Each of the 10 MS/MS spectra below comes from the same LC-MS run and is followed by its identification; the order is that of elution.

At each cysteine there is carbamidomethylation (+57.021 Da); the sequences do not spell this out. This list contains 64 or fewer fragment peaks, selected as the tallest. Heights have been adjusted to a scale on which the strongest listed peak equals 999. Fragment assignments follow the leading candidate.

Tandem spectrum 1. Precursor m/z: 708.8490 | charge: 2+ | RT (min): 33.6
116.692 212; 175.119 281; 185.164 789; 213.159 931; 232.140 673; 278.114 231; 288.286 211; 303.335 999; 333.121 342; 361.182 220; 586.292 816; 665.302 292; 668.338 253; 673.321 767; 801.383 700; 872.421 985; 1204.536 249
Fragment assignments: y1 +R = 175.119, y2 +G = 232.140, y3 +E = 361.182, y5 +PQ = 586.292, y6 +S = 673.321, y7 +Q = 801.383, y8 +A = 872.421, y11 +ANM[+15.9949] = 1204.536, b2 +VL = 213.159, a2 = 185.164, internal-ANM[+15.9949] = 333.121
Rank 1: VLANM[+15.9949]AQSPQEGR
Reliability: near certain
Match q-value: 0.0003
Neutral mass: 1415.683 Da
Stretches of unproven order: V1-L2, A3-M5, P9-Q10

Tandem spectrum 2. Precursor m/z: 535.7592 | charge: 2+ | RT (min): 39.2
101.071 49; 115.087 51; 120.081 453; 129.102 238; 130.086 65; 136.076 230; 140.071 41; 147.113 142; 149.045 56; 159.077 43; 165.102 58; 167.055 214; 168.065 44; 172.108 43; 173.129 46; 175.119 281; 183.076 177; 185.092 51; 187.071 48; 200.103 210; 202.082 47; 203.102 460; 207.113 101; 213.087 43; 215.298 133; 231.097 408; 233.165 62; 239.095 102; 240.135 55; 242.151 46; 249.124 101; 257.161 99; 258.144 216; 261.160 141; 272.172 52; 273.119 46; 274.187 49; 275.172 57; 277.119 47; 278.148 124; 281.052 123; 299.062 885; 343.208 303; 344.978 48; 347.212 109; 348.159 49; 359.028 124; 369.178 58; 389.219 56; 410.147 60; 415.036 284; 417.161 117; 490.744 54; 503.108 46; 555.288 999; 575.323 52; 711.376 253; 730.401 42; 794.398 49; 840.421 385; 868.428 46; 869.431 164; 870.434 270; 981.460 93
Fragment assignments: y1 +R = 175.119, y2 +P = 272.172, y3 +A = 343.208, y5 +PD = 555.288, y5^2 = 278.148, y7 +GV = 711.376, y8 +E = 840.421, b2 +TE = 231.097, b4 +EG = 417.161, b2-H2O = 213.087, a2 = 203.102, internal-GVPD = 369.178
Rank 1: TEEGVPDAPR
Reliability: near certain
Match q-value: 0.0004
Source protein: Protein sidekick-1 (SDK1, A0A2B4RTV5)
Neutral mass: 1069.504 Da
Stretches of unproven order: T1-E2, P6-D7

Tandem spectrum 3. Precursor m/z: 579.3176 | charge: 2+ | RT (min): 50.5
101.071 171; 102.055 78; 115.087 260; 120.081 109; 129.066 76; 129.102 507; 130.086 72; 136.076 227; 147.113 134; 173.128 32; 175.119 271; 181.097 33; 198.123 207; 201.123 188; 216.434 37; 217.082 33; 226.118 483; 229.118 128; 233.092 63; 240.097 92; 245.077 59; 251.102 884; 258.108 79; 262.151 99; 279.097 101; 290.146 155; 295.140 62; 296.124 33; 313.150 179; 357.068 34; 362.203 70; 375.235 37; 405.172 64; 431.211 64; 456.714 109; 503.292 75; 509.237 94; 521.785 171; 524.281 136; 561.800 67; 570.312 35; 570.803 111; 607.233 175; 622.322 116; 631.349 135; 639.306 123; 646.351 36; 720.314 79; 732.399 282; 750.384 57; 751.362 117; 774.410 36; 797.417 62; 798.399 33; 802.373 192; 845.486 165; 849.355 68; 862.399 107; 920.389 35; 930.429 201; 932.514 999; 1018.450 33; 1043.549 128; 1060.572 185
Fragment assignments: y1 +R = 175.119, y2 +S = 262.151, y3 +L = 375.235, y4 +Q = 503.292, y5 +Q = 631.349, y6 +T = 732.399, y7 +L = 845.486, y8 +S = 932.514, y9 +Q = 1060.572, b2 +PQ = 226.118, b3 +S = 313.150, y9-NH3 = 1043.549, y9-H2O^2 = 521.785, b3-H2O = 295.140, b3-NH3 = 296.124, a2 = 198.123, parent-H2O^2 = 570.312, parent-NH3^2 = 570.803, Imm-Q = 101.071
Rank 1: PQSLTQQLSR
Reliability: near certain
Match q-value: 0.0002
Neutral mass: 1156.621 Da
Stretches of unproven order: none

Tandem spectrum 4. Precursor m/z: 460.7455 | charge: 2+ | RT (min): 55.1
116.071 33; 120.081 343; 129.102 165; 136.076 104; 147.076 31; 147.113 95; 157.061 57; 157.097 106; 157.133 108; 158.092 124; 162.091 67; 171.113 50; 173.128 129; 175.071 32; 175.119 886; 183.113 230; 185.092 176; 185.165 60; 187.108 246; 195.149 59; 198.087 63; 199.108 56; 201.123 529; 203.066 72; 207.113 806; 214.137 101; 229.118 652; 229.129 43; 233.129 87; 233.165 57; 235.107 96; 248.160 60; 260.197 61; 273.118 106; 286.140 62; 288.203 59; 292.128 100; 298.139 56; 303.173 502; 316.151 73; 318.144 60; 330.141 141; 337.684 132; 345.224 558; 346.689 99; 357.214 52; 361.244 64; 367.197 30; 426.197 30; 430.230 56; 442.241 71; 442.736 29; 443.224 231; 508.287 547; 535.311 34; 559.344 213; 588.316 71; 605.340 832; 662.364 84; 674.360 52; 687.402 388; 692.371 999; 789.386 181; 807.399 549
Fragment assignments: y1 +R = 175.119, y2 +I = 288.203, y3 +G = 345.224, y4 +Y = 508.287, y5 +P = 605.340, y5^2 = 303.173, y6 +S = 692.371, y6^2 = 346.689, y7 +D = 807.399, b2 +LD = 229.118, b3 +S = 316.151, y1-NH3 = 158.092, y5-NH3 = 588.316, y6-H2O = 674.360, y6-H2O^2 = 337.684, y7-H2O = 789.386, b3-H2O = 298.139, a2 = 201.123, internal-SP-CO = 157.097, internal-GI = 171.113, internal-DS-CO = 175.071, internal-SP = 185.092, internal-DS = 203.066, internal-PYG = 318.144, Imm-Y = 136.076
Rank 1: LDSPYGIR
Reliability: near certain
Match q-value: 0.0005
Neutral mass: 919.476 Da
Stretches of unproven order: none
Probably mixed in: SFGAPTITK, 2+, precursor 461.26. Ions: y1 = 147.113, b2 = 235.107, y2 = 248.160, b3 = 292.128, y3 = 361.244, y5 = 559.344, y7 = 687.402

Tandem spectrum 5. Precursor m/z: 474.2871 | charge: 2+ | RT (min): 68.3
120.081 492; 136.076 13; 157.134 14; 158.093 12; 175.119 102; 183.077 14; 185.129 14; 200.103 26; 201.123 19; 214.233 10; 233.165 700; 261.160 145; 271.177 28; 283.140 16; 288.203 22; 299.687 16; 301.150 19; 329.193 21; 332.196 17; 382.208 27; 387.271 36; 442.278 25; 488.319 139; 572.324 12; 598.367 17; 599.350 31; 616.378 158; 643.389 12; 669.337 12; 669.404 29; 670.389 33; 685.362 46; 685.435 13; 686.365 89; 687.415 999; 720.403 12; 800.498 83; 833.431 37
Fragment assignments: y1 +R = 175.119, y2 +I = 288.203, y3 +V = 387.271, y4 +T = 488.319, y5 +Q = 616.378, y6 +A = 687.415, y7 +I = 800.498, b2 +FI = 261.160, b3 +A = 332.196, y1-NH3 = 158.093, y2-NH3 = 271.177, y5-H2O = 598.367, y5-NH3 = 599.350, y5-H2O^2 = 299.687, y6-H2O = 669.404, y6-NH3 = 670.389, a2 = 233.165, internal-IA-CO = 157.134, internal-IA = 185.129, internal-AQ = 200.103, internal-TV = 201.123, internal-AQT-H2O = 283.140, internal-AQT = 301.150, Imm-F = 120.081
Rank 1: FIAQTVIR
Reliability: near certain
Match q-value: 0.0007
Source protein: Mucin-4 (MUC4, A0A2B4RR96)
Neutral mass: 946.560 Da
Stretches of unproven order: none

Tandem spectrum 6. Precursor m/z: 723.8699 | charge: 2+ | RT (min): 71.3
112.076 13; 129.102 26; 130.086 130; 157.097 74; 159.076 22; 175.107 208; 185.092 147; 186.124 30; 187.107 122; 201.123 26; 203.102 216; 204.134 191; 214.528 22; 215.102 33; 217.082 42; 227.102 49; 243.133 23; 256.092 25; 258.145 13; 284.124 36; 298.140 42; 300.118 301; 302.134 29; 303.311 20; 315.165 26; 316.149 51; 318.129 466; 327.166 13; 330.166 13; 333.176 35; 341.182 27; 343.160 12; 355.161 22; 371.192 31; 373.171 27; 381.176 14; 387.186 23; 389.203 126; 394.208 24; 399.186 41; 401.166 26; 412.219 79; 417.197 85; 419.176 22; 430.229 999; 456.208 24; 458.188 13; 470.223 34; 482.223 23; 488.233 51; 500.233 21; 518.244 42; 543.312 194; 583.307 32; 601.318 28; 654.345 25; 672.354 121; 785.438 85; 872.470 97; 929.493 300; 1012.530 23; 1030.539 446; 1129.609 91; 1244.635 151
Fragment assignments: y2 +GK = 204.134, y3 +E = 333.176, y4 +P = 430.229, y5 +L = 543.312, y6 +E = 672.354, y7 +I = 785.438, y8 +S = 872.470, y9 +G = 929.493, y10 +T = 1030.539, y11 +V = 1129.609, y12 +D = 1244.635, b2 +TT = 203.102, b3 +D = 318.129, b4 +V = 417.197, b5 +T = 518.244, y1-H2O = 129.102, y1-NH3 = 130.086, y2-H2O = 186.124, y2-NH3 = 187.107, y3-H2O = 315.165, y3-NH3 = 316.149, y4-H2O = 412.219, y6-H2O = 654.345, y10-H2O = 1012.530, b2-H2O = 185.092, b3-H2O = 300.118, b4-H2O = 399.186, b5-H2O = 500.233, a2 = 175.107, a4 = 389.203, internal-TG = 159.076, internal-VT = 201.123, internal-DV = 215.102, internal-TD = 217.082, internal-PE = 227.102, internal-IE = 243.133, internal-VTG = 258.145, internal-PEG = 284.124, internal-SIE = 330.166, internal-DVTG = 373.171, internal-GSIE = 387.186
Rank 1: TTDVTGSIELPEGK
Reliability: near certain
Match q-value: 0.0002
Neutral mass: 1445.725 Da
Stretches of unproven order: G13-K14

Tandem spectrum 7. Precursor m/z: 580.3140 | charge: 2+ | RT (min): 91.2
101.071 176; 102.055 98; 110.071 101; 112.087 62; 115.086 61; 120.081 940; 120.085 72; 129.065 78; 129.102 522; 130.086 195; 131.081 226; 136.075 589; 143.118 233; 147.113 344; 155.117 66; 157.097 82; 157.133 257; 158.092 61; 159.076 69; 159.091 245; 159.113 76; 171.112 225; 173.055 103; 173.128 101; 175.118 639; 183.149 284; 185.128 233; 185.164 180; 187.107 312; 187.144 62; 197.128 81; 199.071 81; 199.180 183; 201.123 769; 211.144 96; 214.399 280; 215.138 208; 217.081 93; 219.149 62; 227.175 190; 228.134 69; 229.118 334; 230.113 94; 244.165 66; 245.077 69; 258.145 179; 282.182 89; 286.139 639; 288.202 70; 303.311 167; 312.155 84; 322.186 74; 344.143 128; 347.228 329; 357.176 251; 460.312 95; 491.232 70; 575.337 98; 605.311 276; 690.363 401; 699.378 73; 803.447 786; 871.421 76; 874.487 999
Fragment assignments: y1 +K = 147.113, y3 +SL = 347.228, y4 +I = 460.312, y5 +D = 575.337, y6 +D = 690.363, y7 +L = 803.447, y8 +A = 874.487, b2 +GD = 173.055, b3 +I = 286.139, b4 +A = 357.176, y1-H2O = 129.102, y1-NH3 = 130.086, a3 = 258.145, internal-LDD = 344.143
Rank 1: GDIALDDISLK
Reliability: near certain
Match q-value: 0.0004
Source protein: MAM and LDL-receptor class A domain-containing protein 1 (MALRD1, A0A2B4S394)
Neutral mass: 1158.613 Da
Stretches of unproven order: G1-D2, S9-L10

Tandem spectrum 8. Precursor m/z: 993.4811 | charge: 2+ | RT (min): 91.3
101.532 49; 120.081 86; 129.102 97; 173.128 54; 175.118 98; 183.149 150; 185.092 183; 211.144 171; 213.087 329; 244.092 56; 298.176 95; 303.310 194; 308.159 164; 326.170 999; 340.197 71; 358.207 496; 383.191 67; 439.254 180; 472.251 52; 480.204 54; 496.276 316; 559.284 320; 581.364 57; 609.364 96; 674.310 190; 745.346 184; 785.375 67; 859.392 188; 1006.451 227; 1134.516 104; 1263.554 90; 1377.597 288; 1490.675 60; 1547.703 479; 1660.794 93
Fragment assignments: y3 +PNK = 358.207, y4 +N = 472.251, y5 +S = 559.284, y6 +D = 674.310, y7 +A = 745.346, y8 +N = 859.392, y9 +F = 1006.451, y10 +Q = 1134.516, y11 +E = 1263.554, y12 +N = 1377.597, y13 +L = 1490.675, y14 +G = 1547.703, y15 +L = 1660.794, b2 +DP = 213.087, b3 +I = 326.170, b4 +L = 439.254, b5 +G = 496.276, b6 +L = 609.364, y1-H2O = 129.102, y3-H2O = 340.197, b3-H2O = 308.159, a2 = 185.092, a3 = 298.176, a6 = 581.364, internal-PI-CO = 183.149, internal-PI = 211.144, internal-NE = 244.092, Imm-F = 120.081
Rank 1: DPILGLNEQFNADSNPNK
Reliability: near certain
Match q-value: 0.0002
Neutral mass: 1984.948 Da
Stretches of unproven order: D1-P2, P16-K18

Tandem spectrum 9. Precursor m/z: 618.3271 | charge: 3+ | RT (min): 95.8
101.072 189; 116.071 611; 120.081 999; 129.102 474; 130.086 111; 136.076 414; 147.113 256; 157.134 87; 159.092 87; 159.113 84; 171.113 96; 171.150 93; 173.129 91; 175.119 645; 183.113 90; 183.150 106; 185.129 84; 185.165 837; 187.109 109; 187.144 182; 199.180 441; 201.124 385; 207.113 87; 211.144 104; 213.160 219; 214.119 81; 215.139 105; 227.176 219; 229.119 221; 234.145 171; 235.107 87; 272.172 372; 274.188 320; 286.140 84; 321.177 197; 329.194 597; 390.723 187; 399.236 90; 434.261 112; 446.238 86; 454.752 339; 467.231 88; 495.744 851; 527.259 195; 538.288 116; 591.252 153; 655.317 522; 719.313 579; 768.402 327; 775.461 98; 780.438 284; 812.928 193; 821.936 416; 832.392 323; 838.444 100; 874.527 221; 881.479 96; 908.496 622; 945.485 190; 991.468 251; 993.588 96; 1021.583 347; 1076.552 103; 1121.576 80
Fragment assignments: y1 +R = 175.119, y2 +P = 272.172, y3 +G = 329.194, y5 +M[+15.9949]D = 591.252, y6 +Q = 719.313, y7 +L = 832.392, y8 +L = 945.485, y14^2 = 812.928, b2 +LD = 229.119, b7 = 780.438, b7^2 = 390.723, b8 +Q = 908.496, b8^2 = 454.752, b9 +L = 1021.583, y5-CH4SO = 527.259, y6-CH4SO = 655.317, y7-CH4SO = 768.402, y8-CH4SO = 881.479, b8-NH3^2 = 446.238, a2 = 201.124, a9 = 993.588, Imm-Q = 101.072
Rank 1: LDNRPLAQLLQM[+15.9949]DGPR
Reliability: near certain
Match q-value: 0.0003
Neutral mass: 1851.959 Da
Stretches of unproven order: L1-D2, N3-A7, M12-D13

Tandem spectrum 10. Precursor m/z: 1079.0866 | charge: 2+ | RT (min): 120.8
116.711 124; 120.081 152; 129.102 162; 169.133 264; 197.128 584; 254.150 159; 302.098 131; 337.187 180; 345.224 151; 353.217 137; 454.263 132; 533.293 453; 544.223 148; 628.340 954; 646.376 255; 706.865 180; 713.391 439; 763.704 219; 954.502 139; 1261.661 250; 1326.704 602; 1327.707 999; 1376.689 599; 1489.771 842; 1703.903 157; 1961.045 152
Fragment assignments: y5 = 533.293, y6 +I = 646.376, y12 = 1261.661, y13 +D = 1376.689, y14 +I = 1489.771, y16 +TI = 1703.903, y19 +VGT = 1961.045, b2 +VP = 197.128, b4 +VG = 353.217, b5 +T = 454.263, y1-H2O = 129.102, a2 = 169.133, internal-PVG = 254.150
Rank 1: VPVGTTIIDSATQEVIGDLTK
Reliability: very likely
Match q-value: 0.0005
Neutral mass: 2156.159 Da
Stretches of unproven order: V1-P2, V3-G4, T6-I7, S10-V15, G17-K21

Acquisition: Protease: trypsin. MS/MS acquired on Q Exactive HF.